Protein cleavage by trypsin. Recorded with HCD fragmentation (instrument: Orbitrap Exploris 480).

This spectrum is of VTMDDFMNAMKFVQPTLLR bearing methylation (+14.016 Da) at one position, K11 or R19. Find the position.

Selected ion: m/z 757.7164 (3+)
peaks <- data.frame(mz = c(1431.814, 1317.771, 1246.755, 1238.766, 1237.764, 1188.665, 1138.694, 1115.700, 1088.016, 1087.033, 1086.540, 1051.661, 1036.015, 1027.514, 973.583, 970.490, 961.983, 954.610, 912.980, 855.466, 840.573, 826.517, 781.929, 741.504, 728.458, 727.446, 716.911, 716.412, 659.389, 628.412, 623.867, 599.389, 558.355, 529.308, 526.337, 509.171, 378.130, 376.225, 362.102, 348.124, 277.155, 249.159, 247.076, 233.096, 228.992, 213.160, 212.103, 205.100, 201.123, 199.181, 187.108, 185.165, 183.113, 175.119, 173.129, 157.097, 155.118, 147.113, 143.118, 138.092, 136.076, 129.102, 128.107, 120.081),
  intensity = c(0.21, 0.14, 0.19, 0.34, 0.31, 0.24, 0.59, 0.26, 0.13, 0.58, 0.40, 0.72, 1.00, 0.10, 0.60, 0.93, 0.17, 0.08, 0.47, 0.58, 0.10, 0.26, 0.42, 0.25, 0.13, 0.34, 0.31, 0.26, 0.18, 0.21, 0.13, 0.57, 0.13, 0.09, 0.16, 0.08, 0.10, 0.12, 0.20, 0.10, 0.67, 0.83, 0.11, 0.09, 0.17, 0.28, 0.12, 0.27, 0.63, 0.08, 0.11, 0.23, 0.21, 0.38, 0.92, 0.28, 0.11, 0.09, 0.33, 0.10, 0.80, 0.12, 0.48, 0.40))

Site assignment: K11 (VTMDDFMNAMK(me)FVQPTLLR). y1+ at 175.119, y5+ at 599.389 and y8+ at 973.583 can be matched with the modification on K11, but not with it on R19.

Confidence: highly likely
Assignments:
y1+ 175.119
y5+ 599.389
y6+ 727.446
y7+ 826.517
y8+ 973.583
y9+ 1115.700
y9++ 558.355
y10++ 623.867
y11+ 1317.771
y11++ 659.389
y12+ 1431.814
y12++ 716.412
y13++ 781.929
y14++ 855.466
y15++ 912.980
y16++ 970.490
y17++ 1036.015
y18++ 1086.540
b2+ 201.123
y16-NH3++ 961.983
b2-H2O+ 183.113
a2+ 173.129
internal TM-CO 205.100
internal TM 233.096
internal MD 247.076
internal TMD 348.124
internal MDD 362.102
internal DDF 378.130
internal MDDF 509.171
immonium F 120.081
y12++ isotope 716.911
y18++ isotope 1087.033